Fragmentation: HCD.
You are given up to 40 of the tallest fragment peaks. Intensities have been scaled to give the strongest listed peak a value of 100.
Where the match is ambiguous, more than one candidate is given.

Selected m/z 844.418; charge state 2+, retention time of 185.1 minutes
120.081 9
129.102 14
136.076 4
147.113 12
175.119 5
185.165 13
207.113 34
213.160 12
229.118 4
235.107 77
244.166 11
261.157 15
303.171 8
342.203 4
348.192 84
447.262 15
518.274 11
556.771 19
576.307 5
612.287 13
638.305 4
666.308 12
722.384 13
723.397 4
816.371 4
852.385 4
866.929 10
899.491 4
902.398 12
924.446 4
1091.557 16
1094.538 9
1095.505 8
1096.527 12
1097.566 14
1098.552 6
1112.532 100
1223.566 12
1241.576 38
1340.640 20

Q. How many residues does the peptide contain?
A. Peptide length = 14 residues.

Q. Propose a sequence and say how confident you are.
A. {"SFLVEPISC(cam)HAWNK": "99%"}

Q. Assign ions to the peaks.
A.
- F immonium, 120.08
- y1-H2O, 129.10
- y1, 147.11
- LV-CO internal, 185.17
- a2, 207.11
- LV internal, 213.16
- VE internal, 229.12
- b2, 235.11
- y2, 261.16
- LVE internal, 342.20
- b3, 348.19
- b4, 447.26
- y4, 518.27
- y9^2+, 556.77
- b5, 576.31
- y5-NH3, 638.31
- PISC(cam)HA internal, 666.31
- y7, 902.40
- y9-H2O, 1094.54
- y9-NH3, 1095.51
- y9, 1112.53
- y11, 1340.64